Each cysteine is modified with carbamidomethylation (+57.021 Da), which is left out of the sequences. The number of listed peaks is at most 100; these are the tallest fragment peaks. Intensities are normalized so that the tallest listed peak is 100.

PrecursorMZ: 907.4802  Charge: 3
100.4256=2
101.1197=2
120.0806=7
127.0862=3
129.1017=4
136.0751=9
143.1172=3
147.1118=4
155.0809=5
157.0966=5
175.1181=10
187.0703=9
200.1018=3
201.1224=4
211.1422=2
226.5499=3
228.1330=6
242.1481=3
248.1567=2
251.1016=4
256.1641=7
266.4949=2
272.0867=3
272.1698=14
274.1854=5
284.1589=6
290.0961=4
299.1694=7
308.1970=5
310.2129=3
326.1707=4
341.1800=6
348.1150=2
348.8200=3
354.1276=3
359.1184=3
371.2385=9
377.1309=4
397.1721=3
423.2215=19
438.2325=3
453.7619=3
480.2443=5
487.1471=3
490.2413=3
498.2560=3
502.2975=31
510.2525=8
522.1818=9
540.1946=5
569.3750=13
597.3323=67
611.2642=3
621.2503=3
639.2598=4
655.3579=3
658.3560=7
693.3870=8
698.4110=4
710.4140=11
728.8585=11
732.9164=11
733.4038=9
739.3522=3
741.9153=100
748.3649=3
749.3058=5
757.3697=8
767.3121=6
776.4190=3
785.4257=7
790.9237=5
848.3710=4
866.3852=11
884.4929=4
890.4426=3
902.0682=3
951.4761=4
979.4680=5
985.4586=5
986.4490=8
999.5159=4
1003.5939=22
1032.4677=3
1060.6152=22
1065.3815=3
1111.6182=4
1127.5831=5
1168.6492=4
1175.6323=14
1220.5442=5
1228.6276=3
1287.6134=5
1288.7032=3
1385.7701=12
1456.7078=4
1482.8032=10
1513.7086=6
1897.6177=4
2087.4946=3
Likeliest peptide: SSDSYVGAVLATSPPLDGPPVIPEVPR
Conf.: confident
Molecular formula: C122H194N30O40
Calculated mass: 2719.4069 Da
Error: +4.4 ppm
Intensity explained: 67%
Bond coverage: 19 of 26
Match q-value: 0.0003
Residues the ladder does not order: S1-D3, G7-A8, A11-T12, P19-V21, P23-E24
Assignments: 127.0862 is int. GP-CO; 129.1017 is int. VG-CO; 136.0751 is imm. Y; 155.0809 is int. GP; 157.0966 is int. VG; 175.1181 is y1; 211.1422 is int. PL; 228.1330 is int. VGA; 251.1016 is int. SY; 272.0867 is b3-H2O; 272.1698 is y2; 290.0961 is b3; 299.1694 is y5^2; 308.1970 is int. PPL; 310.2129 is int. PVI; 326.1707 is int. PLD; 359.1184 is b4-H2O; 371.2385 is y3; 377.1309 is b4; 423.2215 is int. PPLD; 480.2443 is int. PPLDG; 502.2975 is y9^2; 522.1818 is b5-H2O; 540.1946 is b5; 597.3323 is y5; 611.2642 is a6; 621.2503 is b6-H2O; 639.2598 is b6; 693.3870 is y13^2; 710.4140 is y6; 732.9164 is y14-H2O^2; 733.4038 is y14-NH3^2; 741.9153 is y14^2; 749.3058 is b8-H2O; 767.3121 is b8; 776.4190 is y15-H2O^2; 785.4257 is y15^2; 848.3710 is b9-H2O; 866.3852 is b9; 951.4761 is a10; 979.4680 is b10; 1003.5939 is y9; 1060.6152 is y10; 1175.6323 is y11; 1288.7032 is y12; 1385.7701 is y13

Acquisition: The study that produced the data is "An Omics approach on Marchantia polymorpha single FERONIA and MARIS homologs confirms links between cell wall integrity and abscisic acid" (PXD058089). Organism of origin: Marchantia polymorpha. Conditions of this sample: run type: fraction series; material: thallus with rhizoids; pooled conditions: Tak-1, Tak-2, Mpfer-1, Mpmri-1; extract: strong cation exchange fractionation; fraction: SCX fraction 5. Cleavage enzyme: trypsin. Instrument: Q Exactive Plus (fragmentation by HCD).